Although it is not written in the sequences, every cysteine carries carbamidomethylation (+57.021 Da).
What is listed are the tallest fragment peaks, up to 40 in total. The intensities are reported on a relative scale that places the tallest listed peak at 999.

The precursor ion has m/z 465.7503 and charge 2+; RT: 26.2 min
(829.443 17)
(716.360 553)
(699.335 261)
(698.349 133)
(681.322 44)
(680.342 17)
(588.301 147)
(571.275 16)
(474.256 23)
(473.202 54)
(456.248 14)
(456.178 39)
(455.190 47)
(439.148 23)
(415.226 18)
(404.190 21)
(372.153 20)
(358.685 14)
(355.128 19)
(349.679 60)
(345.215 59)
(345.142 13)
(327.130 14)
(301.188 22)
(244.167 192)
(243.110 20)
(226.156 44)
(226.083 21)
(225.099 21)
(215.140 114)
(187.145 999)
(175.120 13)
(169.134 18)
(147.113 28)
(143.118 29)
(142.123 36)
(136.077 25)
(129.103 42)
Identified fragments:
- y1-18, 129.103
- y1, 147.113
- a2, 187.145
- b2, 215.140
- y2-18, 226.156
- internal-QN, 243.110
- y2, 244.167
- internal-NET-18, 327.130
- internal-NET, 345.142
- y3, 345.215
- y6-18^2, 349.679
- y6^2, 358.685
- internal-QNE, 372.153
- y7^2, 415.226
- y4-18, 456.248
- internal-QNET, 473.202
- y4, 474.256
- y5-17, 571.275
- y5, 588.301
- y6-18, 698.349
- y6-17, 699.335
- y6, 716.360
- y7, 829.443
Peptide: TIQNETPK, 0.99
PTMs: none
Molecular formula: C39H67N11O15
Backbone bonds with an ion: 7 of 7
Source protein: Protein FAM76B (FAM76B, Q5HYJ3)
Location: 210-217
Precursor neutral mass: 929.486 Da
Order not shown by the fragments: none

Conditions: Origin (species): Homo sapiens. Peptides were fragmented with HCD.